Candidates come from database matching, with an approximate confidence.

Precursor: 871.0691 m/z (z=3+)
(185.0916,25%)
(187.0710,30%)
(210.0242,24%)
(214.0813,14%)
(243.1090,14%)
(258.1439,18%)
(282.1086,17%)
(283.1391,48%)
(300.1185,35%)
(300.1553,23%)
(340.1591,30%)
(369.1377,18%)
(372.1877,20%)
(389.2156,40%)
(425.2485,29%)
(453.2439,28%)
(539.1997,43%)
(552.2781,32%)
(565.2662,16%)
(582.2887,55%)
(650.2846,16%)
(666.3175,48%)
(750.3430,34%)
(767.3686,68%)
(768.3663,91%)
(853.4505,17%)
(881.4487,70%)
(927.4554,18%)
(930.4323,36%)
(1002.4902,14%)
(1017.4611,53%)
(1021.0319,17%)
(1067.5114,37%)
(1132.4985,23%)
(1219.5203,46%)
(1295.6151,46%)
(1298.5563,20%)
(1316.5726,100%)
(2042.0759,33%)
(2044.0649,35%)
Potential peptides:
1) PGQGLEWIGEIDPSDSYTNYNQK | near certain
Theoretical neutral mass: 2610.1874 Da | Error: -0.7 ppm | Matched intensity: 84% | Cleavages seen: 16 of 22 | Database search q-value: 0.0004 | Neutral mass: 2610.185 Da | Residues whose order the peaks leave open: P1-Q3, G9-E10, I11-D12, N21-K23
Fragment ions:
(185.0916,25%) = internal PS
(187.0710,30%) = internal GE
(210.0242,24%) = none
(214.0813,14%) = none
(243.1090,14%) = internal NQ
(258.1439,18%) = y2-NH3
(282.1086,17%) = internal DPS-H2O
(283.1391,48%) = b3
(300.1185,35%) = internal DPS
(300.1553,23%) = internal GLE
(340.1591,30%) = b4
(369.1377,18%) = none
(372.1877,20%) = y3-NH3
(389.2156,40%) = y3
(425.2485,29%) = a5
(453.2439,28%) = b5
(539.1997,43%) = none
(552.2781,32%) = y4
(565.2662,16%) = b6-NH3
(582.2887,55%) = b6
(650.2846,16%) = y11-NH3++
(666.3175,48%) = y5
(750.3430,34%) = b7-H2O
(767.3686,68%) = y6
(768.3663,91%) = b7
(853.4505,17%) = a8
(881.4487,70%) = b8
(927.4554,18%) = none
(930.4323,36%) = y7
(1002.4902,14%) = none
(1017.4611,53%) = y8
(1021.0319,17%) = none
(1067.5114,37%) = b10
(1132.4985,23%) = y9
(1219.5203,46%) = y10
(1295.6151,46%) = b12
(1298.5563,20%) = y11-H2O
(1316.5726,100%) = y11
(2042.0759,33%) = none
(2044.0649,35%) = none

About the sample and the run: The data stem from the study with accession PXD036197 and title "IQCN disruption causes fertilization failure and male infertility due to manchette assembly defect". The material is from Mus musculus. The study examines how loss of the IQ-motif protein IQCN causes sperm head defects and fertilization failure. Calmodulin was immunoprecipitated from testes of wild-type and Iqcn knockout mice (two per group) and co-precipitated proteins were quantified label-free by LC-MS to find calmodulin-binding proteins altered by IQCN loss. Sample conditions: strain: C57BL/6J; material: testis; time: 8 weeks of age; extract: calmodulin immunoprecipitation eluate. Protease: trypsin. What were the spectra measured on? Q Exactive HF. Fragments with a clear isotope pattern were recalculated as singly charged ions.